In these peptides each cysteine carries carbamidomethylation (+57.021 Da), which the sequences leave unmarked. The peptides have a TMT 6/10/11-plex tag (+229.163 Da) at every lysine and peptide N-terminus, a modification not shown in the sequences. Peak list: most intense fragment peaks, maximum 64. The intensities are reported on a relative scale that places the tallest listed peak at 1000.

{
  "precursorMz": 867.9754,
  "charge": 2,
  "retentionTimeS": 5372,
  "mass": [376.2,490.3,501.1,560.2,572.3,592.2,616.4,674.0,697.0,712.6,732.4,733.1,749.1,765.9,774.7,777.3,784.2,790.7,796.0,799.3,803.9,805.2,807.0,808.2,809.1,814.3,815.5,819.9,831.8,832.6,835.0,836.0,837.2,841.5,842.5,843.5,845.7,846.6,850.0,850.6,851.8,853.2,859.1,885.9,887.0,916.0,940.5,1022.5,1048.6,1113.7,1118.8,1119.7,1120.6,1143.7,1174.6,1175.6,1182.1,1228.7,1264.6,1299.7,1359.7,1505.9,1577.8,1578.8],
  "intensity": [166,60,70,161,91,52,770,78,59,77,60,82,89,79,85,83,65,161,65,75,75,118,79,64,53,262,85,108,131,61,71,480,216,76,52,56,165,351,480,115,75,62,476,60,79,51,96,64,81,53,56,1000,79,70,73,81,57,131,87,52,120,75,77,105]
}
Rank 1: GTLDPANYNPSK
Estimated confidence: 0.99
Modified residues: only the fixed ones | Elemental formula: C71[13C]8H125N17[15N]2O24 | Theoretical neutral mass: 1733.9354 Da | Error: +0.5 ppm | Explained intensity: 34% | Bonds covered: 5 of 11 | Protein match: DNA ligase 1 (Lig1, P37913) | Species: Mus musculus | Precursor neutral mass: 1733.936 Da | Order not shown by the fragments: G1-L3, A6-N9, P10-S11
What each peak is:
376.2  y1
501.1  b3
560.2  y3 or y8^2
616.4  b4
859.1  parent-H2O^2
1022.5  y7
1119.7  y8
1120.6  y8 iso1
1175.6  b9
1359.7  b11

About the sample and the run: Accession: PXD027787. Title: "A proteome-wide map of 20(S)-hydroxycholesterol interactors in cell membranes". The origin of the sample is Mus musculus. Cleavage enzyme: trypsin. The experiment used CID for fragmentation. Fragment tolerance: 0.5 m/z.